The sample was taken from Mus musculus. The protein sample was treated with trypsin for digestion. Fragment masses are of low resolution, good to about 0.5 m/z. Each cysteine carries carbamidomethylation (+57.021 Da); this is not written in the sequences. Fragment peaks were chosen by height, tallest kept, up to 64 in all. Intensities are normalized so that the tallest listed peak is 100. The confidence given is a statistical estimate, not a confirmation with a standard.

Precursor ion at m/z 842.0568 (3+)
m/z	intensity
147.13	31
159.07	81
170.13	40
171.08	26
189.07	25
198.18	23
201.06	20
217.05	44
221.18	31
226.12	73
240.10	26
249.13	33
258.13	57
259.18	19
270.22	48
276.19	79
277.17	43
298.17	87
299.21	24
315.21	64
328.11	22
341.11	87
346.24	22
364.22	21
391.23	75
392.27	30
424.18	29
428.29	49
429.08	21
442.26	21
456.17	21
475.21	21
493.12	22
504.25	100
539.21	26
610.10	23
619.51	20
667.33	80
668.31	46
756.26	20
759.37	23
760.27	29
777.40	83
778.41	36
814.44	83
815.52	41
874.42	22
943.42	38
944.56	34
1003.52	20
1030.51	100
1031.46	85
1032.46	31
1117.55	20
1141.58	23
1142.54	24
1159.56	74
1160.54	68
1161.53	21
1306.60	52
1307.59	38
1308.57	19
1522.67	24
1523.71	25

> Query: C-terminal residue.
K, lysine.

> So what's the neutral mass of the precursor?
A neutral mass of 2523.149 Da follows from (m/z − 1.00728) × 3.

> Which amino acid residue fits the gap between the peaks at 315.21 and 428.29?
Observed 113.08, residue mass 113.08, matched to leucine or isoleucine (L/I).

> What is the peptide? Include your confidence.
WKISFDPQDTFESEFYLDEK
Match confidence: 99%

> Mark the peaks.
147.13 (y1), 159.07 (imm(W)), 258.13 (b4 2+ or y2-H2O), 276.19 (y2), 298.17 (b2-NH3), 315.21 (b2), 391.23 (y3), 428.29 (b3), 504.25 (y4), 610.10 (b10 2+), 667.33 (y5), 668.31 (y5 isotope), 759.37 (b6-H2O), 777.40 (b6), 778.41 (b6 isotope), 814.44 (y6), 815.52 (y6 isotope), 874.42 (b7 or y14 2+), 943.42 (y7), 1030.51 (y8), 1117.55 (b9), 1141.58 (y9-H2O), 1142.54 (y9-NH3), 1159.56 (y9), 1160.54 (y9 isotope), 1306.60 (y10), 1307.59 (y10 isotope), 1522.67 (y12), 1523.71 (y12 isotope)